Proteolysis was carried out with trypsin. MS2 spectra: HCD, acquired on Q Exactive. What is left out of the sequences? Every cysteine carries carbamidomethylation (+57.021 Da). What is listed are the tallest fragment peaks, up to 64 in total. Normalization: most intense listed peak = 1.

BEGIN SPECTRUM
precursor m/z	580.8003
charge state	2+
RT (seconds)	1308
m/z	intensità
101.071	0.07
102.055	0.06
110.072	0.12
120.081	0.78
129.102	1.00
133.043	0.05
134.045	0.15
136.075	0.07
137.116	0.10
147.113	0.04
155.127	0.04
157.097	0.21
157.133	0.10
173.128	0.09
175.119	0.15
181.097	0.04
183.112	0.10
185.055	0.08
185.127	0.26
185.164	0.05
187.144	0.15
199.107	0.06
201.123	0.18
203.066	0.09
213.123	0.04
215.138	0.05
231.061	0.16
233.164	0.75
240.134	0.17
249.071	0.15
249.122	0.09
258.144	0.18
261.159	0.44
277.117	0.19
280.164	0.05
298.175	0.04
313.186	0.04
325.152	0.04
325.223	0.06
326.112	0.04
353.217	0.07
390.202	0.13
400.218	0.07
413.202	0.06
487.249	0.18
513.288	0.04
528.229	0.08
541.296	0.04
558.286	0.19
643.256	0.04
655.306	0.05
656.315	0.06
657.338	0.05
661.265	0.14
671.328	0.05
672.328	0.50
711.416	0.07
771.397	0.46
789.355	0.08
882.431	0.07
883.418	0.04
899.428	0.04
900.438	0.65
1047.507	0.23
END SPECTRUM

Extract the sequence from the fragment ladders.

Since the precursor at m/z 580.8003 has charge 2+, its neutral mass is 1159.586 Da.

For the y series, read from the C-terminus and start from water plus a proton (19.018):
y1 185.127: +166.109 = R(+10.01)
y2 313.186: +128.059 = Q
y3 400.218: +87.032 = S
y4 487.249: +87.031 = S
y5 558.286: +71.037 = A
y6 672.328: +114.042 = N
y7 771.397: +99.069 = V
y8 900.438: +129.041 = E
y9 1047.507: +147.069 = F
Last y -> MH+ (whole peptide): 113.09 = L/I

b-ion ladder, read starting at the N-terminus, from a single proton (1.007):
b2 261.159: +260.152 = maybe F + L/I; order not shown
b3 390.202: +129.043 = E

For the matched peptide, IFEVNASSQR[Label:13C(6)15N(4)], the calculated mass is 1159.586 Da. The masses do not tell L from I, so that choice is not read from the ladders.

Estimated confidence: 0.99
Fragment annotation:
ion	m/z
y1	185.127
y2	313.186
y3	400.218
y4	487.249
y5	558.286
y6	672.328
y7	771.397
y8	900.438
y9	1047.507
b2	261.159
b3	390.202
y6-NH3	655.306
y8-H2O	882.431
y8-NH3	883.418
a2	233.164
int FE-CO	249.122
int FE	277.117
imm Q	101.071
imm E	102.055
imm F	120.081